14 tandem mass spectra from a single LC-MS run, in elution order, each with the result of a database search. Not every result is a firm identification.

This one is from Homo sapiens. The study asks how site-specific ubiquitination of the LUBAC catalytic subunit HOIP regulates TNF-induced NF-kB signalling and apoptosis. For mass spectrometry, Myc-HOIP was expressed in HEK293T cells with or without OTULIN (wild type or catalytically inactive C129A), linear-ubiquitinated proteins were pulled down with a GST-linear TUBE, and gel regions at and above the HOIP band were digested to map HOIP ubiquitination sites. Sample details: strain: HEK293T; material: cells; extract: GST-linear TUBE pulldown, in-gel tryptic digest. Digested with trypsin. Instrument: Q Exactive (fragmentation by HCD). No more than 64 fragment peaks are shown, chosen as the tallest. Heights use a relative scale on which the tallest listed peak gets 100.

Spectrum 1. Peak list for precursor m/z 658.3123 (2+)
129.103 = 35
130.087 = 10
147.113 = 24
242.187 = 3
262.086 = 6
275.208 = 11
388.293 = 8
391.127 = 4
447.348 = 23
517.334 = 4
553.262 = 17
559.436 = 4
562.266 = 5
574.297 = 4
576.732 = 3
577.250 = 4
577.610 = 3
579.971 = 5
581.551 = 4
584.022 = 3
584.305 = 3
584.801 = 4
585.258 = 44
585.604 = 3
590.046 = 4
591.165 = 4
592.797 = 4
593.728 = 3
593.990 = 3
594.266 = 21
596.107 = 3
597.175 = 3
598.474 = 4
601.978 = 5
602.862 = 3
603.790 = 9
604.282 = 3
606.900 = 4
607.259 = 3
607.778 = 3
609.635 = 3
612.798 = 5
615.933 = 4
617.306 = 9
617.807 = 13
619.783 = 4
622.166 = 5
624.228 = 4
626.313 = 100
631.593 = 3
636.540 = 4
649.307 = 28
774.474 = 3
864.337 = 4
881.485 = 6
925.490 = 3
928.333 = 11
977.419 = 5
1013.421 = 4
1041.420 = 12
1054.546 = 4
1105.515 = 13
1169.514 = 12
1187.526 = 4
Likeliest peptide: M(ox)NEEKEELKK with a sodium ion in place of a proton (+21.982 Da) (unlocalised) [fairly high]
Taxon: Homo sapiens
Peak identities: 147.113 [y1] | 275.208 [y2] | 388.293 [y3] | 517.334 [y4] | 925.490 [y7] | 1054.546 [y8] | 584.801 [y9 2+] | 262.086 [b2] | 391.127 [b3] | 928.333 [b7] | 1041.420 [b8] | 1169.514 [b9] | 585.258 [b9 2+] | 129.103 [y1-H2O] | 130.087 [y1-NH3] | 864.337 [b7-CH4SO] | 977.419 [b8-CH4SO] | 1105.515 [b9-CH4SO] | 1013.421 [a8] | 626.313 [precursor-CH4SO 2+] | 649.307 [precursor-H2O 2+]

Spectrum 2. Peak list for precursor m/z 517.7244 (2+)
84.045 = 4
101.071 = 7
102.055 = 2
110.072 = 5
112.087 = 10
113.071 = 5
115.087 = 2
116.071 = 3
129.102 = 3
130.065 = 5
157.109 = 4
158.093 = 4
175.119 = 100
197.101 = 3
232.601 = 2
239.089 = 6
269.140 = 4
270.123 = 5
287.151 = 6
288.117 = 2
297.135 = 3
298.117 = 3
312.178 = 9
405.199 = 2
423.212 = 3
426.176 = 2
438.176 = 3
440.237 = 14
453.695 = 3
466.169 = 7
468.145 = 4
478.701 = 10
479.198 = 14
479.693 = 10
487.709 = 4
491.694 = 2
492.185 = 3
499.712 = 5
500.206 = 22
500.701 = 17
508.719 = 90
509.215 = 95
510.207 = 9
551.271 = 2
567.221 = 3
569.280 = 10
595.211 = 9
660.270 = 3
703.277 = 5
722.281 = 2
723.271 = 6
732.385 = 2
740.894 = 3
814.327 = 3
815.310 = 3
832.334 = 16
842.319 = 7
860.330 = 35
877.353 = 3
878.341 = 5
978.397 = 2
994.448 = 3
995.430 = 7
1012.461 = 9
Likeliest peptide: QWEEQHR + a sodium ion in place of a proton (+21.982 Da) (site open) [fairly high]
Taxon: Homo sapiens
Peak identities: 175.119 [y1] | 312.178 [y2] | 440.237 [y3] | 569.280 [y4] | 453.695 [y6 2+] | 466.169 [b3] | 595.211 [b4] | 723.271 [b5] | 860.330 [b6] | 157.109 [y1-H2O] | 158.093 [y1-NH3] | 423.212 [y3-NH3] | 551.271 [y4-H2O] | 703.277 [y5-NH3] | 297.135 [b2-H2O] | 298.117 [b2-NH3] | 842.319 [b6-H2O] | 101.071 [a1] | 287.151 [a2] | 438.176 [a3] | 567.221 [a4] | 832.334 [a6] | 508.719 [precursor-H2O 2+] | 509.215 [precursor-NH3 2+] | 84.045 [imm(E-H2O)] | 102.055 [imm(E)] | 110.072 [imm(H)] | 112.087 [imm(R-NH3)]

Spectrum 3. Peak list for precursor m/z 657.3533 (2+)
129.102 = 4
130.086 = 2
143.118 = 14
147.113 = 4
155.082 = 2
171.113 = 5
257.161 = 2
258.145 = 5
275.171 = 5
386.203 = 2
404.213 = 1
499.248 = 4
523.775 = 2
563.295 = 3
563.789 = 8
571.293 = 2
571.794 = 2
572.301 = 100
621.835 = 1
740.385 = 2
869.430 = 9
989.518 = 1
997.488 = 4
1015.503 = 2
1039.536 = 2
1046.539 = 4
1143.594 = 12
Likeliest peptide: AVPGGGCRVIEQK [fairly high]
Taxon: Homo sapiens
Peak identities: 147.113 [y1] | 275.171 [y2] | 404.213 [y3] | 989.518 [y9] | 1046.539 [y10] | 523.775 [y10 2+] | 1143.594 [y11] | 572.301 [y11 2+] | 621.835 [y12 2+] | 171.113 [b2] | 1039.536 [b11] | 129.102 [y1-H2O] | 130.086 [y1-NH3] | 257.161 [y2-H2O] | 258.145 [y2-NH3] | 386.203 [y3-H2O] | 563.295 [y11-H2O 2+] | 563.789 [y11-NH3 2+] | 143.118 [a2] | 155.082 [internal PG]

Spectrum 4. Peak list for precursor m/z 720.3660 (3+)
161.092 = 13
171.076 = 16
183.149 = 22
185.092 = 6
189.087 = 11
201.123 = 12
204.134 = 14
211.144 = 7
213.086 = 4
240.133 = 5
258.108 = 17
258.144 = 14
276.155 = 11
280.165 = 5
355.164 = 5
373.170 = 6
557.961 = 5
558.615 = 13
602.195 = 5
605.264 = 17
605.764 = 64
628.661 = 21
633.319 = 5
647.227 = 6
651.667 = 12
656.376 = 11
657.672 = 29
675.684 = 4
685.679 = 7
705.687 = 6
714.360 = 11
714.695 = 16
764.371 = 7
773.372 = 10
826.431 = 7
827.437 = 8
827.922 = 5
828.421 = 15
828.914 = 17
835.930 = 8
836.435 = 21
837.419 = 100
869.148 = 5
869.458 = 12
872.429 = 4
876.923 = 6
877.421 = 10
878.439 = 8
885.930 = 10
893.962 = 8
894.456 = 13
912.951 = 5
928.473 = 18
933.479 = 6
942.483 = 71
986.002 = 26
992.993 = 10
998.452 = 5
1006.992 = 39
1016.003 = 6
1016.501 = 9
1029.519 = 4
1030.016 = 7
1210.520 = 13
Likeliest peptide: no peptide assigned

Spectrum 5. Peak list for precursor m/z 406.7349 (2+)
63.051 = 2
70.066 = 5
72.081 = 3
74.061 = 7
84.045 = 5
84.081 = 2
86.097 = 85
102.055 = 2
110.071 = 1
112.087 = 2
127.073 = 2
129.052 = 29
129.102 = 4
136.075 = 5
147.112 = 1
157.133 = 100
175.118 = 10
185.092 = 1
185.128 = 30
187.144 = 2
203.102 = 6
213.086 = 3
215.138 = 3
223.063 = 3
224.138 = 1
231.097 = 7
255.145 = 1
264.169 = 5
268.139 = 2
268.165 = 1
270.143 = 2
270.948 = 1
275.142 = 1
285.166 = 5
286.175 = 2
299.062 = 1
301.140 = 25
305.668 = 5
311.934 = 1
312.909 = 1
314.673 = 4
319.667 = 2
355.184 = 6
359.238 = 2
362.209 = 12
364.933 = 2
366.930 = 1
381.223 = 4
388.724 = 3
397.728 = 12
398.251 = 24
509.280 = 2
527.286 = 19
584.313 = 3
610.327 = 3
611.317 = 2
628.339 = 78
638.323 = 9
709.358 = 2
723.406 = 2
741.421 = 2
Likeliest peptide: none found

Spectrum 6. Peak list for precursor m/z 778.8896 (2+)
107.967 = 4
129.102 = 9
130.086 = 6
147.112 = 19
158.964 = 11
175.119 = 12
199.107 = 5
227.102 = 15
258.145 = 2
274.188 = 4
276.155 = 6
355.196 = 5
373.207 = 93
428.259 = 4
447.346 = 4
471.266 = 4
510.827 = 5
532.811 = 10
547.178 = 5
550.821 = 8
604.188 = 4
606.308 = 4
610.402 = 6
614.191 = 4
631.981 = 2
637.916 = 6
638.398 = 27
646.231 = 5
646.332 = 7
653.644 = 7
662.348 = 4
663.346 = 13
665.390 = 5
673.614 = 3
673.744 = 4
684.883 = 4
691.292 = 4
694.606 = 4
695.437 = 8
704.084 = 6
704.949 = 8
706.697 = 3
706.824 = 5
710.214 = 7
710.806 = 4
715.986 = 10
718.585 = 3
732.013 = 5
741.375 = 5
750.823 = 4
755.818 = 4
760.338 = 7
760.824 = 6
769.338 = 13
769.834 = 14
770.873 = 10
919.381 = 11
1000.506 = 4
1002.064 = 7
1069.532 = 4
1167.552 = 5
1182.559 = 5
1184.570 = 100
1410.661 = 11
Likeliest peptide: RLSAPLPSSCGDPEK [fairly high]
Taxon: Homo sapiens
Peak identities: 147.112 [y1] | 276.155 [y2] | 373.207 [y3] | 919.381 [y9] | 428.259 [b4] | 638.398 [b6] | 1184.570 [b12] | 1410.661 [b14] | 129.102 [y1-H2O] | 130.086 [y1-NH3] | 258.145 [y2-H2O] | 355.196 [y3-H2O] | 1167.552 [b12-NH3] | 610.402 [a6] | 199.107 [internal PE-CO] | 227.102 [internal PE] | 547.178 [internal PSSCGD]

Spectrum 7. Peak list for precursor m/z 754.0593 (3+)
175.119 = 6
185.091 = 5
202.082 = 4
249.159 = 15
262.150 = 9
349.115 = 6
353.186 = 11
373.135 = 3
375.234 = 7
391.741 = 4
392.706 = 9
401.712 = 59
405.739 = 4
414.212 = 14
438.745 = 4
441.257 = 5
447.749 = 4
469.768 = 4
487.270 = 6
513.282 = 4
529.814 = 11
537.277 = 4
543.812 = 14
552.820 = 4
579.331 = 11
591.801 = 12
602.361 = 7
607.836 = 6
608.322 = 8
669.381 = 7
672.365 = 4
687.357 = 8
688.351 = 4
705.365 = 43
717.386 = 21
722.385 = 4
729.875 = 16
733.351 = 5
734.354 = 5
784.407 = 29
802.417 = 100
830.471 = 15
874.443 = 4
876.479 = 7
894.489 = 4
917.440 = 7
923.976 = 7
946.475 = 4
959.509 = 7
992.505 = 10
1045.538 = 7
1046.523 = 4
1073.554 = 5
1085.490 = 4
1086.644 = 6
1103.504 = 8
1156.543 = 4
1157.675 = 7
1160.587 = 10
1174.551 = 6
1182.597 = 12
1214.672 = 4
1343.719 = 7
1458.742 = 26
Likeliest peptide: unassigned

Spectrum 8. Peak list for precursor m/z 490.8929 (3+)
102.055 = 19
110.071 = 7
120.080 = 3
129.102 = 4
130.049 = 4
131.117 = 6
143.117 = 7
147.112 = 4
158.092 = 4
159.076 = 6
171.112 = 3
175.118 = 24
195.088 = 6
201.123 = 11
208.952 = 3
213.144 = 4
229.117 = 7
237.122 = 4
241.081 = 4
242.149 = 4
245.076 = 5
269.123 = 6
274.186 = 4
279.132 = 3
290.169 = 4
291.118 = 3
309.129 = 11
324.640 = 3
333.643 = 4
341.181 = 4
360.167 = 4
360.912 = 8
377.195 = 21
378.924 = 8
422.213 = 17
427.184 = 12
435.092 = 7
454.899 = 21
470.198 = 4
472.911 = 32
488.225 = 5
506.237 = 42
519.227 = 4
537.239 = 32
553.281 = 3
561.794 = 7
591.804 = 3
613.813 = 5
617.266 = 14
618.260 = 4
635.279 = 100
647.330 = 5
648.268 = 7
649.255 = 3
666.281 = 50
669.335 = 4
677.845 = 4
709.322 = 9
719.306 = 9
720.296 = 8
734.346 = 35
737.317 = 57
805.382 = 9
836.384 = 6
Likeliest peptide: HGNLDEAVEECVR [fairly high]
Taxon: Homo sapiens
Peak identities: 175.118 [y1] | 274.186 [y2] | 377.195 [y3] | 506.237 [y4] | 635.279 [y5] | 734.346 [y6] | 805.382 [y7] | 195.088 [b2] | 309.129 [b3] | 422.213 [b4] | 537.239 [b5] | 269.123 [b5 2+] | 666.281 [b6] | 333.643 [b6 2+] | 737.317 [b7] | 836.384 [b8] | 158.092 [y1-NH3] | 360.167 [y3-NH3] | 488.225 [y4-H2O] | 617.266 [y5-H2O] | 291.118 [b3-H2O] | 519.227 [b5-H2O] | 648.268 [b6-H2O] | 649.255 [b6-NH3] | 324.640 [b6-H2O 2+] | 719.306 [b7-H2O] | 720.296 [b7-NH3] | 709.322 [a7] | 143.117 [internal AV-CO] | 171.112 [internal AV] | 201.123 [internal LD-CO] | 229.117 [internal LD] | 245.076 [internal DE] | 102.055 [imm(E)] | 110.071 [imm(H)]

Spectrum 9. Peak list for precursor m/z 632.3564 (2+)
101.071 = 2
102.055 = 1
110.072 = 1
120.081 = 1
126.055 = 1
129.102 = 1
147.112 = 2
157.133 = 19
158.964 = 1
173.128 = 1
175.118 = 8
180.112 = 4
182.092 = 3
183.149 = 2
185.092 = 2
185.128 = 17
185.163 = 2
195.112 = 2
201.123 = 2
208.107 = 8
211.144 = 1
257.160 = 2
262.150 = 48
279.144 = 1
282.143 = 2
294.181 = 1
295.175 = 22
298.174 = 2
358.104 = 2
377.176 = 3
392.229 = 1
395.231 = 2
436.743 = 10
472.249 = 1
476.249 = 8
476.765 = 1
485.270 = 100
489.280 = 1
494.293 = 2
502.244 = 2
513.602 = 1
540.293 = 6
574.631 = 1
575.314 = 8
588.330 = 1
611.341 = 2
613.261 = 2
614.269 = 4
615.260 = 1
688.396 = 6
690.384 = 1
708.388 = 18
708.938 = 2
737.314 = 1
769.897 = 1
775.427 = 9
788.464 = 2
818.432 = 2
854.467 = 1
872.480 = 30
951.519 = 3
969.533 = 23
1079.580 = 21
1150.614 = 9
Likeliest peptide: none found

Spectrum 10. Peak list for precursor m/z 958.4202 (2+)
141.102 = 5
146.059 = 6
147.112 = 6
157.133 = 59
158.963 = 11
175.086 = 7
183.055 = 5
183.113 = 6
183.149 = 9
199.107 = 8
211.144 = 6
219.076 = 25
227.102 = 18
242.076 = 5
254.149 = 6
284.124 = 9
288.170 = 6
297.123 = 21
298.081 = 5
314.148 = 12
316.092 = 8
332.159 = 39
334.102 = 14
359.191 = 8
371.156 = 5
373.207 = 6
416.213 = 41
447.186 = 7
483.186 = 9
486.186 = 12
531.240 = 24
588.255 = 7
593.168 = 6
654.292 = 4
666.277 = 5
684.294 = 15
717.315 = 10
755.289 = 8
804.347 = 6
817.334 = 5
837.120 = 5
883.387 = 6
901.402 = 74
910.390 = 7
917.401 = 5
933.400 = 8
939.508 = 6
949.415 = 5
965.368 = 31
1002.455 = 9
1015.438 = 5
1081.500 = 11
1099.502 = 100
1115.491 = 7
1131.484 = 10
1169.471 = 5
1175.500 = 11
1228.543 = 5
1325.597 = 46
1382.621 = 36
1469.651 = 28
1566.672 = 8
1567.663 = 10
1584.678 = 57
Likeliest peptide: LW(diox)DSGPEPTPSWDGPDK [fairly high]
Bonds covered: 14 of 16; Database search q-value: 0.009; Taxon: Homo sapiens
Peak identities: 147.112 [y1] | 359.191 [y3] | 416.213 [y4] | 531.240 [y5] | 717.315 [y6] | 804.347 [y7] | 901.402 [y8] | 1002.455 [y9] | 1099.502 [y10] | 1228.543 [y11] | 1325.597 [y12] | 1382.621 [y13] | 1469.651 [y14] | 1584.678 [y15] | 332.159 [b2] | 447.186 [b3] | 817.334 [b7] | 1015.438 [b9] | 883.387 [y8-H2O] | 1081.500 [y10-H2O] | 654.292 [y12-H2O 2+] | 1566.672 [y15-H2O] | 1567.663 [y15-NH3] | 314.148 [b2-H2O] | 949.415 [precursor-H2O 2+] | 199.107 [internal PT] | 227.102 [internal PE] | 284.124 [internal GPE] | 334.102 [internal W(diox)D] | 371.156 [internal SGPE] | 684.294 [internal PTPSWD]

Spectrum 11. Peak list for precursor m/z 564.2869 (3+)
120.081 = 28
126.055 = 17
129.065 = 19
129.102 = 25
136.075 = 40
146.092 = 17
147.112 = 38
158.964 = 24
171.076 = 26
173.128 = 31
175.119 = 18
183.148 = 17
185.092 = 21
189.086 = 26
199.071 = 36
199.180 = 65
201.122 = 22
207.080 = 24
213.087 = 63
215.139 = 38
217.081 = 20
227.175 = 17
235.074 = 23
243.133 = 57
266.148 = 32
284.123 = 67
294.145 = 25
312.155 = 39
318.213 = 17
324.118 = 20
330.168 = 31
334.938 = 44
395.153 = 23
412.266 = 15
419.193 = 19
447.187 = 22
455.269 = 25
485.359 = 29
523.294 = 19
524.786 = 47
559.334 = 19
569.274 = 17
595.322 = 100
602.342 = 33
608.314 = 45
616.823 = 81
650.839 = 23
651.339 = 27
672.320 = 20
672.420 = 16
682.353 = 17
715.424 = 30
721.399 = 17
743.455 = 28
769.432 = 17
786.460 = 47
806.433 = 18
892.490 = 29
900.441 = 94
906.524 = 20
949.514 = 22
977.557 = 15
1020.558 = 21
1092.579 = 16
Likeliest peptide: ESLEPDAYALFHK(carb)K [fairly high]
Bonds covered: 11 of 13; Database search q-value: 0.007; Taxon: Homo sapiens
Peak identities: 147.112 [y1] | 318.213 [y2] | 455.269 [y3] | 602.342 [y4] | 715.424 [y5] | 786.460 [y6] | 949.514 [y7] | 1020.558 [y8] | 616.823 [y10 2+] | 217.081 [b2] | 330.168 [b3] | 129.102 [y1-H2O] | 769.432 [y6-NH3] | 608.314 [y10-NH3 2+] | 199.071 [b2-H2O] | 312.155 [b3-H2O] | 189.086 [a2] | 284.123 [internal PDA] | 447.187 [internal PDAY] | 120.081 [imm(F)] | 136.075 [imm(Y)]

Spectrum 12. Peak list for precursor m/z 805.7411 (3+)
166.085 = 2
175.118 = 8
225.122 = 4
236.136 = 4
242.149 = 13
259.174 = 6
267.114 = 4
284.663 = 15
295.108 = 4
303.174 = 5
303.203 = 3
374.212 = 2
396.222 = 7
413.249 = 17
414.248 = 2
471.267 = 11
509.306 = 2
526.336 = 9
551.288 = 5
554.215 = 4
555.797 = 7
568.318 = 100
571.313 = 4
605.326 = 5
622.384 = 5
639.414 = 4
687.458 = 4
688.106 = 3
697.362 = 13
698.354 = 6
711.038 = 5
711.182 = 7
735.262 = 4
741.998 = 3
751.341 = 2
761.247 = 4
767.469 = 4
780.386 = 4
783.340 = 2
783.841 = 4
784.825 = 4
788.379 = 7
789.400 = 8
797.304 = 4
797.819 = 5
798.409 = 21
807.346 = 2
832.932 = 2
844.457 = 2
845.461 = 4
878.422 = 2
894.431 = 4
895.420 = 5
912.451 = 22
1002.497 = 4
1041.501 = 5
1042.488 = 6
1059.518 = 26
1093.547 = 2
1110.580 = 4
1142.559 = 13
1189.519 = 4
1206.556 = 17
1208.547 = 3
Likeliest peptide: LQK(carb)LLQDNNVM(ox)FNTEPPAGAR [fairly high]
Bonds covered: 16 of 20; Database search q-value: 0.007; Taxon: Homo sapiens
Peak identities: 175.118 [y1] | 303.174 [y3] | 374.212 [y4] | 471.267 [y5] | 236.136 [y5 2+] | 568.318 [y6] | 284.663 [y6 2+] | 697.362 [y7] | 798.409 [y8] | 912.451 [y9] | 1059.518 [y10] | 1206.556 [y11] | 242.149 [b2] | 413.249 [b3] | 526.336 [b4] | 639.414 [b5] | 767.469 [b6] | 1110.580 [b9] | 555.797 [b9 2+] | 605.326 [b10 2+] | 551.288 [y6-NH3] | 780.386 [y8-H2O] | 894.431 [y9-H2O] | 895.420 [y9-NH3] | 1041.501 [y10-H2O] | 1042.488 [y10-NH3] | 1189.519 [y11-NH3] | 1142.559 [y20-H2O 2+] | 225.122 [b2-NH3] | 396.222 [b3-NH3] | 509.306 [b4-NH3] | 622.384 [b5-NH3] | 1093.547 [b9-NH3] | 267.114 [internal M(ox)F-CO] | 295.108 [internal M(ox)F]

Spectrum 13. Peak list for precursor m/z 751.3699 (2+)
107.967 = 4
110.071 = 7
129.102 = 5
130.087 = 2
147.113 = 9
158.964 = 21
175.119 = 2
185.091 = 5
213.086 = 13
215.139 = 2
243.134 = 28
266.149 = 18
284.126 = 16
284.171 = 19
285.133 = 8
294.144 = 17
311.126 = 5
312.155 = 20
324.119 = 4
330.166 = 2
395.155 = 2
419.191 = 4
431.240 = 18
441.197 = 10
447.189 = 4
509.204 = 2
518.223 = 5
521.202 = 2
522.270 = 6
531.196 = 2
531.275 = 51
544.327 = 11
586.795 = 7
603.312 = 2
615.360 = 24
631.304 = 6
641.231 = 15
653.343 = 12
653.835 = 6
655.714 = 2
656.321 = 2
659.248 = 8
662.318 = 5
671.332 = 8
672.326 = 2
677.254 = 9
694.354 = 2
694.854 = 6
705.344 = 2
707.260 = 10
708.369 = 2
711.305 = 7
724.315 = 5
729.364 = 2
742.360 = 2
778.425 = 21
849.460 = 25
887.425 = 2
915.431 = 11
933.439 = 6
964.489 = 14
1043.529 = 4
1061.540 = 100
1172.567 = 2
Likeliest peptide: ESLE(-h2o)PDAYALFHK [medium]; else ES(-h2o)LEPDAYALFHK [very low]; else E(-h2o)SLEPDAYALFHK [very low]
Taxon: Homo sapiens
Peak identities (best match): 147.113 [y1] | 284.171 [y2] | 431.240 [y3] | 544.327 [y4] | 615.360 [y5] | 778.425 [y6] | 849.460 [y7] | 964.489 [y8] | 1061.540 [y9] | 531.275 [y9 2+] | 1172.567 [y10] | 586.795 [y10 2+] | 330.166 [b3] | 441.197 [b4] | 724.315 [b7] | 129.102 [y1-H2O] | 130.087 [y1-NH3] | 1043.529 [y9-H2O] | 522.270 [y9-H2O 2+] | 312.155 [b3-H2O] | 742.360 [precursor-H2O 2+] | 185.091 [internal PD-CO] | 213.086 [internal PD] | 284.126 [internal PDA] | 285.133 [internal FH] | 324.119 [internal E(-h2o)PD] | 395.155 [internal E(-h2o)PDA] | 447.189 [internal PDAY] | 518.223 [internal PDAYA] | 631.304 [internal PDAYAL] | 110.071 [imm(H)]

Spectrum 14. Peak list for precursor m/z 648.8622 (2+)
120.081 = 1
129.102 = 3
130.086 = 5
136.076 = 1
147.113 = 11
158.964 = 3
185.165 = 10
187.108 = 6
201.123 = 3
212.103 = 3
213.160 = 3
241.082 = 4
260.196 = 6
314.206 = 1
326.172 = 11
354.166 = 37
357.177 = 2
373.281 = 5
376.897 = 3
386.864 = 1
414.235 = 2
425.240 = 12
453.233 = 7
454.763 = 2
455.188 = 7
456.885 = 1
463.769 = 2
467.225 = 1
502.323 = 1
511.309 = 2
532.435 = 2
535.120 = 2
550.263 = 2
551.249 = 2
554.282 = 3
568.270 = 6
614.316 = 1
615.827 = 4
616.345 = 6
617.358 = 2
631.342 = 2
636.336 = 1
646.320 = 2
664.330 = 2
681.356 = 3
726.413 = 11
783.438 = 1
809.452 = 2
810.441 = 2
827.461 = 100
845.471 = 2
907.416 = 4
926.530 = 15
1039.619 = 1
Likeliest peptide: no peptide assigned